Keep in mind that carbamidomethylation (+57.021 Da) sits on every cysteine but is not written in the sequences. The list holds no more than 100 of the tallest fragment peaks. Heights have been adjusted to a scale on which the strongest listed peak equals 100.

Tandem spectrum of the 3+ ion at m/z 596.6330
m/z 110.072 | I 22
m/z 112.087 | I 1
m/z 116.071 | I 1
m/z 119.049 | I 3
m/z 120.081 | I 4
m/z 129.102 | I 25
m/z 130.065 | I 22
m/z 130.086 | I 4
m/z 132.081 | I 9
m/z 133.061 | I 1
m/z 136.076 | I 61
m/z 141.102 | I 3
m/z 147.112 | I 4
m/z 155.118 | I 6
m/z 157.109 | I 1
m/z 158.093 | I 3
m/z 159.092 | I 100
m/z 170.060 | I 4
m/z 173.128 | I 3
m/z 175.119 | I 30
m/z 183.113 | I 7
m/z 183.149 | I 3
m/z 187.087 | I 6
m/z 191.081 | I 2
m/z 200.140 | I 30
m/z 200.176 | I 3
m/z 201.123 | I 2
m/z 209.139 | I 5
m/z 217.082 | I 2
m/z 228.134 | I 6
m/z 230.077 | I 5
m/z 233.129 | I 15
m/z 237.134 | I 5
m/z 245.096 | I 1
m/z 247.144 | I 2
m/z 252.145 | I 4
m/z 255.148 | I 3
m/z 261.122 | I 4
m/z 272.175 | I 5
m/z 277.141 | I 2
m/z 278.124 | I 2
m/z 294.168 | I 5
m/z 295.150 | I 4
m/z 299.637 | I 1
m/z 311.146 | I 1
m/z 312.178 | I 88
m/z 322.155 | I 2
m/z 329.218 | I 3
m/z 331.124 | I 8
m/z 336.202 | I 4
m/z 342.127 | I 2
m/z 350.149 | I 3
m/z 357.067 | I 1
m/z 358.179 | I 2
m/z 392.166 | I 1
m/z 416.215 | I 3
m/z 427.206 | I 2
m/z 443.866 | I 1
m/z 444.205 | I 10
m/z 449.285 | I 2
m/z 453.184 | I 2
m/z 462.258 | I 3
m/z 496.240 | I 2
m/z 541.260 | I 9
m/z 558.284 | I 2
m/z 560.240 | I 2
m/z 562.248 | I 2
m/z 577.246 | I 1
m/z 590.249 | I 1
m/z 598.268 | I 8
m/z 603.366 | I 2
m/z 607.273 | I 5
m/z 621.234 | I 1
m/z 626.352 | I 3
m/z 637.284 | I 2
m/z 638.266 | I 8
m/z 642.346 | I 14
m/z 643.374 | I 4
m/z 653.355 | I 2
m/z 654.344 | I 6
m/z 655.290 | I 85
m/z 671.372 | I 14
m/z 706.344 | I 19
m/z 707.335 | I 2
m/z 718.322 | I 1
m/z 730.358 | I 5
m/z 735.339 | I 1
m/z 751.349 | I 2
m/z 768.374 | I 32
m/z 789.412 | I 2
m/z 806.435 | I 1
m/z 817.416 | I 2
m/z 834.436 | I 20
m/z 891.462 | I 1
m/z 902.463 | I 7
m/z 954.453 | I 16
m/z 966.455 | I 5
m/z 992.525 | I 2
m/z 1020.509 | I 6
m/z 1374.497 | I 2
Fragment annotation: 110.072: imm(H); 112.087: imm(R-NH3); 136.076: imm(Y); 157.109: y1-H2O; 158.093: y1-NH3; 159.092: imm(W); 173.128: int(VT-CO); 175.119: y1; 183.113: int(VT-H2O); 200.140: int(NL-CO); 200.176: a2; 201.123: int(VT); 217.082: int(TD); 228.134: int(NL); 230.077: int(DN); 294.168: y2-H2O; 295.150: y2-NH3; 299.637: y5++; 312.178: y2; 322.155: int(YW-CO); 329.218: b3; 331.124: int(TDN); 350.149: int(YW); 427.206: y3; 444.205: int(TDNL); 541.260: b5-NH3; 558.284: b5; 598.268: y5; 637.284: y6-H2O; 638.266: y6-NH3; 643.374: a6; 653.355: b6-H2O; 654.344: b6-NH3; 655.290: y6; 671.372: b6; 751.349: y7-NH3; 768.374: y7; 806.435: a7; 817.416: b7-NH3; 834.436: b7; 954.453: y8; 992.525: a8; 1020.509: b8
Candidates:
1. KVTDNLYWIGGNDHR	very high, 99%
Monoisotopic mass: 1786.8751 Da; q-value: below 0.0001; Order taken from the database: K1-T3, D4-N5, G11-N12

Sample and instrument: Sample conditions: material: cell pellet. Digestion: trypsin. Measured on Q Exactive.